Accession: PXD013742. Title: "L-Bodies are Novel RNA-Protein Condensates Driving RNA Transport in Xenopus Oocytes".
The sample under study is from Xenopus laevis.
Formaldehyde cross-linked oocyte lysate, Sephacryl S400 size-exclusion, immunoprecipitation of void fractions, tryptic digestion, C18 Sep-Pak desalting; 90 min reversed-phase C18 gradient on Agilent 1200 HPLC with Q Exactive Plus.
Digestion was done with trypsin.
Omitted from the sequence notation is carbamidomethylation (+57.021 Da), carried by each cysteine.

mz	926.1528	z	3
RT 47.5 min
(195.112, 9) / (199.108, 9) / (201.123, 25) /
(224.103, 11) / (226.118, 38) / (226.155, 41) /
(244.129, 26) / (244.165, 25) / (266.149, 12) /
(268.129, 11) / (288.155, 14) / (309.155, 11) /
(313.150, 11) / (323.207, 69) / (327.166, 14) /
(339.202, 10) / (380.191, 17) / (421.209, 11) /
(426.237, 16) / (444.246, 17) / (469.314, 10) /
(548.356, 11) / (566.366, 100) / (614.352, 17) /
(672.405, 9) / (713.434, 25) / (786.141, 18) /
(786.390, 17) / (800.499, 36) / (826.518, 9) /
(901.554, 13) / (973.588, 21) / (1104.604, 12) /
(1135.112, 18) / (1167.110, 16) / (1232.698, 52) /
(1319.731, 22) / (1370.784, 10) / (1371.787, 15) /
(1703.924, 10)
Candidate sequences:
#1 GVSLSPGPGASVTSM(+15.99)LSPSFTPTSVIRK [55%]
Precursor neutral mass: 2775.437 Da
Labelled peaks:
226.118  b3-H2O
244.129  b3
288.155  internal-SLS
309.155  internal-PGPG
313.150  internal-PGAS
339.202  b4-H2O
380.191  internal-PGPGA
426.237  b5-H2O
444.246  b5
800.499  y7
901.554  y8
1135.112  y23-CH4SO++
1167.110  y23++
1232.698  y11
1319.731  y12
1703.924  y16-CH4SO